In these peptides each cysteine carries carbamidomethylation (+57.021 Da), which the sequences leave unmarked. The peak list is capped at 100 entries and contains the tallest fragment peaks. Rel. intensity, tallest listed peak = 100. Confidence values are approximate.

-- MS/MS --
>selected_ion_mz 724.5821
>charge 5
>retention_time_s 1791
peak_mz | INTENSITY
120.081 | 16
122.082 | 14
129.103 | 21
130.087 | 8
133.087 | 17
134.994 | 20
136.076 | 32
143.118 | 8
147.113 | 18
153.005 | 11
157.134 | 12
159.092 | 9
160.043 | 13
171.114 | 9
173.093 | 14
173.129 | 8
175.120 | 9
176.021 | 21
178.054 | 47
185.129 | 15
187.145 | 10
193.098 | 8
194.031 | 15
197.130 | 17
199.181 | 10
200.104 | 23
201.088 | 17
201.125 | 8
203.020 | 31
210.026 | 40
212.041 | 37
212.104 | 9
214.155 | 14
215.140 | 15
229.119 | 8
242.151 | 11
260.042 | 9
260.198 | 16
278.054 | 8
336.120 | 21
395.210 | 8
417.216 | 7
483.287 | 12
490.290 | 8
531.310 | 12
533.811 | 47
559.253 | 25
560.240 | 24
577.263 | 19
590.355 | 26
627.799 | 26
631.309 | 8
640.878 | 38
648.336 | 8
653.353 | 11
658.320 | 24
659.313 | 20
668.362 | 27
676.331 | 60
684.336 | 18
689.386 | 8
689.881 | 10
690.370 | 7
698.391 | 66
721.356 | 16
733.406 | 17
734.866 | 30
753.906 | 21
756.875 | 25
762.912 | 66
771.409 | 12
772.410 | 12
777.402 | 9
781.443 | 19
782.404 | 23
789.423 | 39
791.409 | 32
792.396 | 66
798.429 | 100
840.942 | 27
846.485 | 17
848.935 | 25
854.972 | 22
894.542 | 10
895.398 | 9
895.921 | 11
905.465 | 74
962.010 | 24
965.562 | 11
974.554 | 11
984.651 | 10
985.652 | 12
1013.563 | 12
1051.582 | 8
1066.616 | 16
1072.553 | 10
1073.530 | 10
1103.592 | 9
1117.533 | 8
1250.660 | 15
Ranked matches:
* ARGDESGPLAYHITLVELLAACTEGKNVYTEIK: 0.99
Modified residues: only the fixed ones
Elemental formula: C159H256N42O52S
Mass error: +9.4 ppm
Intensity explained: 26%
Protein: Inositol 1,4,5-trisphosphate-gated calcium channel ITPR2 (Itpr2, Q9Z329)
Location: 1364-1396
Taxon: Mus musculus
Order not shown by the fragments: A1-Y11, C22-E24, G25-V28, T30-E31
Fragment annotation: y1-H2O at 129.10, y1-NH3 at 130.09, imm. Y at 136.08, y1 at 147.11, y2 at 260.20, y4 at 490.29, b12^2+ at 627.80, y5 at 653.35, b13^2+ at 684.34, y12^2+ at 721.36, b14^2+ at 734.87, y13^2+ at 756.88, b15-H2O^2+ at 782.40, b15^2+ at 791.41, y14^2+ at 792.40, b16^2+ at 840.94, y15^2+ at 848.94, b17^2+ at 905.47, b18^2+ at 962.01, y9 at 1051.58, b11 at 1117.53

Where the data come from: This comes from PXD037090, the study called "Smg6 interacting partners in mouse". Taxon: Mus musculus. Recorded for this sample: material: testis lysate; treatment: immunoprecipitation with anti-SMG7. Proteolysis: trypsin. The instrument in this experiment was LTQ Orbitrap Elite; ions were fragmented by HCD.